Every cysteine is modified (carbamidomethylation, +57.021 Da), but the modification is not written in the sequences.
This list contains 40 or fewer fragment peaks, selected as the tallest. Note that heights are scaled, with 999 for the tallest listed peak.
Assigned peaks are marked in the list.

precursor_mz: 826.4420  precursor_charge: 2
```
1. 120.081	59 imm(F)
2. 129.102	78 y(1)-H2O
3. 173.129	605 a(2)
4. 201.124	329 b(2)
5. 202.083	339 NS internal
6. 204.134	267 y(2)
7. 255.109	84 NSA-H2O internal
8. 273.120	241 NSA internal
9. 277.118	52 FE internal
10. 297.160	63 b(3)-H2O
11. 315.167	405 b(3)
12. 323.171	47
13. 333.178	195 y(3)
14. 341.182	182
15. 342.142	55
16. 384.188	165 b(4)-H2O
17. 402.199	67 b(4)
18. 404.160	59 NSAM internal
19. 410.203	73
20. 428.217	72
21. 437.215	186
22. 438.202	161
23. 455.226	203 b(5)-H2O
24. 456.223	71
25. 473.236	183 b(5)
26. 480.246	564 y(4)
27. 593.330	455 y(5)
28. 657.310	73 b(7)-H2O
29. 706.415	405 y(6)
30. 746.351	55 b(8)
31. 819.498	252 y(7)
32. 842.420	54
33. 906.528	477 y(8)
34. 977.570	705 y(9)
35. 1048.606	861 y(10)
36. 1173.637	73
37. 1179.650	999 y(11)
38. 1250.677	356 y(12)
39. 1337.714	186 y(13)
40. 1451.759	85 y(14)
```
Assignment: SLNSAMAASILLFEGK - 99%
Modified residues: none
Formula: C73H122N18O23S
Theoretical neutral mass: 1650.8651 Da
Error: +2.6 ppm
Cleavages seen: 13 of 15

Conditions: Sampled organism(s): Homo sapiens. Frag. method: HCD.